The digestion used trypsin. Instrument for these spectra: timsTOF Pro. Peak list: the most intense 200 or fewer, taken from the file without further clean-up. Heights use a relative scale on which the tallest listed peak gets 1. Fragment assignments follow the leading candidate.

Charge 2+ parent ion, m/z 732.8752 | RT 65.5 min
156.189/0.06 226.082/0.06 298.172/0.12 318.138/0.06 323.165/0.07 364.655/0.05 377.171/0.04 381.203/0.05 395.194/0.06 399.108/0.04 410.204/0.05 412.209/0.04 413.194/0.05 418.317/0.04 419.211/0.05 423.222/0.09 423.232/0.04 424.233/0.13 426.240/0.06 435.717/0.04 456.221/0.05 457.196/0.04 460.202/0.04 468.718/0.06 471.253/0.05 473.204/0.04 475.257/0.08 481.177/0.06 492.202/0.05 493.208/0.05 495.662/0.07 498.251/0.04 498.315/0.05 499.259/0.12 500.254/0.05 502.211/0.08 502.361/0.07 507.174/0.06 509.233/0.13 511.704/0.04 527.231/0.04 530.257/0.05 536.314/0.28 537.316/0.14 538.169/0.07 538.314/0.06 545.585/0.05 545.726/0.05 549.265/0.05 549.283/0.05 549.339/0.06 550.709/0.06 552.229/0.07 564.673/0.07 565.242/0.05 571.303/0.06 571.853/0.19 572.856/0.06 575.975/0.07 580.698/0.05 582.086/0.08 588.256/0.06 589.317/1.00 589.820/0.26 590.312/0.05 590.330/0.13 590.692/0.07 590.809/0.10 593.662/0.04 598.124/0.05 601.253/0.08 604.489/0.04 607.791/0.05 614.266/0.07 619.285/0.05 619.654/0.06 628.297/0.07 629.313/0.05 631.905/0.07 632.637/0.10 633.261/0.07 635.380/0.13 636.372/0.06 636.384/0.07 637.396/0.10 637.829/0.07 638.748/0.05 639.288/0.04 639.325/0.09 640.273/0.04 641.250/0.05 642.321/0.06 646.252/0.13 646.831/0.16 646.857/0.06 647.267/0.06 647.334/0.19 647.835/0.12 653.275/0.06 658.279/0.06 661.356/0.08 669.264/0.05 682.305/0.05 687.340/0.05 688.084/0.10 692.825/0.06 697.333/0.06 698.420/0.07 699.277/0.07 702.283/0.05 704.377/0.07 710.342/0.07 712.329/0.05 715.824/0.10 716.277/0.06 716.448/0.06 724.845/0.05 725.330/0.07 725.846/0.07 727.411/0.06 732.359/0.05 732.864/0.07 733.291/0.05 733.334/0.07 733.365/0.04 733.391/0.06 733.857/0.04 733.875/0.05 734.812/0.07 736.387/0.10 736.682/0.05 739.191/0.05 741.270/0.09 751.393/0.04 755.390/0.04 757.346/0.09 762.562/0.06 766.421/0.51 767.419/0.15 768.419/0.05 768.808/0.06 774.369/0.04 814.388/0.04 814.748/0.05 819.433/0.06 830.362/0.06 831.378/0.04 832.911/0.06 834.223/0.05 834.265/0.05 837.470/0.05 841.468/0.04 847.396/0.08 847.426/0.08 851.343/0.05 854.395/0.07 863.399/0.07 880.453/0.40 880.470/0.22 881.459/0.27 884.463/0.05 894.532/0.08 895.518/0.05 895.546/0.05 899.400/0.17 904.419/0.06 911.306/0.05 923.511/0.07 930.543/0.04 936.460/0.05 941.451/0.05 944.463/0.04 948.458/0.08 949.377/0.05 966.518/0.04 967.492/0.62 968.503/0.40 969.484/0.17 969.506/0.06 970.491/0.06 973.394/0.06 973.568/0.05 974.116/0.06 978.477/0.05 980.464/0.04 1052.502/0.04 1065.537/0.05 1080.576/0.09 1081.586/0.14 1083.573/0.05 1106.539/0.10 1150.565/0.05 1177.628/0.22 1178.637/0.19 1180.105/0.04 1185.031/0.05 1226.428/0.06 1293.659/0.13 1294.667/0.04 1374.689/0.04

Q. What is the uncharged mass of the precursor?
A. The calculation (m/z − 1.00728) × 2 returns 1463.736 Da.

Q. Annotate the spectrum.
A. y3 +TFR = 423.232, y4 +L = 536.314, y5 +V = 635.380, y6 +M = 766.421, y7 +N = 880.470, y8 +S = 967.492, y9 +L = 1080.576, y10 +P = 1177.628, y10²⁺ = 589.317, y11²⁺ +D = 646.831, b5 = 498.251, b8 +SNM = 830.362, y11-H2O²⁺ = 637.829, int PLS = 298.172, int PLSNMV = 642.321, y4 13C = 537.316, y10²⁺ 13C = 589.820, y5 13C = 636.384, y11²⁺ 13C = 647.334, y11²⁺ 13C2 = 647.835, y6 13C = 767.419, y6 13C2 = 768.419, y8 13C = 968.503, y8 13C2 = 969.506, y10 13C = 1178.637

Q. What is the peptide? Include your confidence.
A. TADPLSNMVLTFR
Confidence in the match: 0.99

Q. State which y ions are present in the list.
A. y3, y4, y5, y6, y7, y8, y9, y10 and y11.

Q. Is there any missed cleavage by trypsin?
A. None.

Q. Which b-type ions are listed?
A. b5 and b8.

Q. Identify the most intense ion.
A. That peak, m/z 589.317, is y10²⁺: the last 10 residues (PLSNMVLTFR), charge 2+.